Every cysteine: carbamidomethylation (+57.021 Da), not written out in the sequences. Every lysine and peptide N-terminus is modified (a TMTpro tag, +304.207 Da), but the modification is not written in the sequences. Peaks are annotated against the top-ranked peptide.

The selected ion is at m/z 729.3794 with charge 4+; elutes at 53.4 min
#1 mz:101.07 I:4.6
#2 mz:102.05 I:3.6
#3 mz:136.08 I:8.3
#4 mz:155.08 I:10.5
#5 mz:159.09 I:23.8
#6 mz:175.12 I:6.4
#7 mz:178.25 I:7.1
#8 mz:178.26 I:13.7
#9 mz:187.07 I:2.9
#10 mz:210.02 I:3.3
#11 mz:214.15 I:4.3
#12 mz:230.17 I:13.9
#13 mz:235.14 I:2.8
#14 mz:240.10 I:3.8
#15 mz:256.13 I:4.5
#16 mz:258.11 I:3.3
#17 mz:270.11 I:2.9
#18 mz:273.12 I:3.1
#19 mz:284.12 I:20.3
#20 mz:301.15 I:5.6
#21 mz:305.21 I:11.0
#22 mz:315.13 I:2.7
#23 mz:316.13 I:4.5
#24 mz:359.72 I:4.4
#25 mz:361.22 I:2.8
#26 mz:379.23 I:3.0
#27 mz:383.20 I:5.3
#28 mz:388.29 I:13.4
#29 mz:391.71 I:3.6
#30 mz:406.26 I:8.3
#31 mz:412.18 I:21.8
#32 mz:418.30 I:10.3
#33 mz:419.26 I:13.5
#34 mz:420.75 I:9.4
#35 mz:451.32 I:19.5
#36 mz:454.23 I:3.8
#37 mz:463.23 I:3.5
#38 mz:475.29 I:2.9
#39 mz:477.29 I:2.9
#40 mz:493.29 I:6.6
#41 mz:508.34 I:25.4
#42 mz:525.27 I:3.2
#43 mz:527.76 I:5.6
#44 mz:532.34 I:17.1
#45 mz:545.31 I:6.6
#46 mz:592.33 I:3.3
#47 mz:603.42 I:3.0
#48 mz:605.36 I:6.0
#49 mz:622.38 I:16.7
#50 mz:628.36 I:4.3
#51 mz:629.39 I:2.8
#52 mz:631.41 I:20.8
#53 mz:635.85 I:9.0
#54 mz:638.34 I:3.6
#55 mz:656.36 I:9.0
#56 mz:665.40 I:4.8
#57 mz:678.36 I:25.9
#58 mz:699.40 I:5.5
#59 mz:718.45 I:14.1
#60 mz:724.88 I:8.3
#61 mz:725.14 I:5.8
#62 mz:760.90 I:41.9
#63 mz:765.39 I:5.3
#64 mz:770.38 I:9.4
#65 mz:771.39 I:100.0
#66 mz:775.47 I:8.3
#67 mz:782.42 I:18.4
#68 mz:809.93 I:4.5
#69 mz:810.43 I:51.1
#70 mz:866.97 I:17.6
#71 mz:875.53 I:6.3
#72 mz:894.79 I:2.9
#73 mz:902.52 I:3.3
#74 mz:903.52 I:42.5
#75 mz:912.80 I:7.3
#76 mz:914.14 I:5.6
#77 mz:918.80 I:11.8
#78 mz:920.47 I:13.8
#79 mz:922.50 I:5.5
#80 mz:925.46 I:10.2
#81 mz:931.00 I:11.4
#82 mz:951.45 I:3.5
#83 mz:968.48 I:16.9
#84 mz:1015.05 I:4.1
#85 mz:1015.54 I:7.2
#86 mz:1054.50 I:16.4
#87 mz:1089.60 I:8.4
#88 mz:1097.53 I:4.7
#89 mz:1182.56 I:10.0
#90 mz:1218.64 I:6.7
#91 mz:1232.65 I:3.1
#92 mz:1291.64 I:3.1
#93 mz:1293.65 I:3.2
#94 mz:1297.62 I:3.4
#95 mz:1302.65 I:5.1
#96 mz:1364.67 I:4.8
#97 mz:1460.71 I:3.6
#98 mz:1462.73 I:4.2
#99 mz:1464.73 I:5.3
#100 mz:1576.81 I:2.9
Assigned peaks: 771.39 = b4, 810.43 = y11^2, 760.90 = y10^2, 678.36 = y6, 412.18 = int. PGEQ, 284.12 = int. PGE, 866.97 = y12^2, 1054.50 = b7, 931.00 = y13^2, 305.21 = intact tag, 925.46 = b6, 1182.56 = b8, 635.85 = y8^2, 656.36 = b3, 136.08 = Y immonium, 406.26 = b1, 493.29 = b2, 175.12 = y1, 101.07 = Q immonium, 628.36 = a3, 102.05 = E immonium, 525.27 = int. PGEQI, 270.11 = int. DPG, 475.29 = b2-H2O, 361.22 = y3, 315.13 = int. GEQ
Proposed sequence: TSYDPGEQIVYSCKPGYVSR
Estimated confidence: confident
PTMs: only the fixed ones
Formula: C117[13C]14H202N28[15N]4O40S
Intensity explained: 41%
Bond coverage: 13 of 19
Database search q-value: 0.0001
Measured neutral mass: 2913.488 Da
Order not shown by the fragments: P5-G6, Y11-S12, C13-K14, P15-Y17, V18-S19

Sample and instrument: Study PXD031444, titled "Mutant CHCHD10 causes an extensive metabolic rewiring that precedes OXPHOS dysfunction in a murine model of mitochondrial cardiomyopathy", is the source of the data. The sample was taken from Mus musculus. Digestion: trypsin. Which instrument and fragmentation? Orbitrap Fusion Lumos and HCD.